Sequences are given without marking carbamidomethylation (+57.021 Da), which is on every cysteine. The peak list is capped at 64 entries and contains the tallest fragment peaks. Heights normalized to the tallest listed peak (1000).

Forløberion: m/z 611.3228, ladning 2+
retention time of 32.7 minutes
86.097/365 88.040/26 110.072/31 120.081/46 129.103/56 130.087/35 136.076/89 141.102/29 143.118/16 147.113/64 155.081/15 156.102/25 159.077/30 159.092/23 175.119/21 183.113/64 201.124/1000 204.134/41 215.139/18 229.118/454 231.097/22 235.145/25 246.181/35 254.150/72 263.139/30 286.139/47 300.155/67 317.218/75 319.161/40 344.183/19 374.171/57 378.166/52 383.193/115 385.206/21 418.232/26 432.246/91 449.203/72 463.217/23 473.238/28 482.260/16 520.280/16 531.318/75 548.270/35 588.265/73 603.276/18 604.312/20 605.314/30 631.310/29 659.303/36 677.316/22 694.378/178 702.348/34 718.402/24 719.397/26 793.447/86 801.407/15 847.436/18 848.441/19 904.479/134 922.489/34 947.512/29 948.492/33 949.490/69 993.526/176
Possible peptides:
* DLAT(+27.99)VYVDAVK [0.90]
PTMs: formylation on T4
Formula: C55H88N12O19
Theoretical neutral mass: 1220.6289 Da
Precursor mass error: +1.8 ppm
Explained intensity: 72%
Bonds covered: 9 of 10
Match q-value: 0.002
Peak labels: 201.124 is a2; 229.118 is b2; 86.097 is Imm-L/I; 694.378 is y6; 993.526 is y9; 904.479 is y8-H2O; 432.246 is y4; 136.076 is Imm-Y; 793.447 is y7; 317.218 is y3; 531.318 is y5; 449.203 is internal YVDA; 300.155 is b3; 147.113 is y1; 129.103 is y1-H2O; 378.166 is internal YVD; 286.139 is internal VDA; 130.087 is y1-NH3; 246.181 is y2; 922.489 is y8; 263.139 is internal VY; 88.040 is a1; 235.145 is internal VY-CO; 463.217 is internal AT(+27.99)VY; 385.206 is internal VDAV

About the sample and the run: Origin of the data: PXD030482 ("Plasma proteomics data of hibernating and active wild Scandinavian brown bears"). The sample material stems from Ursus arctos arctos. Protein digestion was performed with trypsin. Instrument: Q Exactive HF; fragmentation: HCD.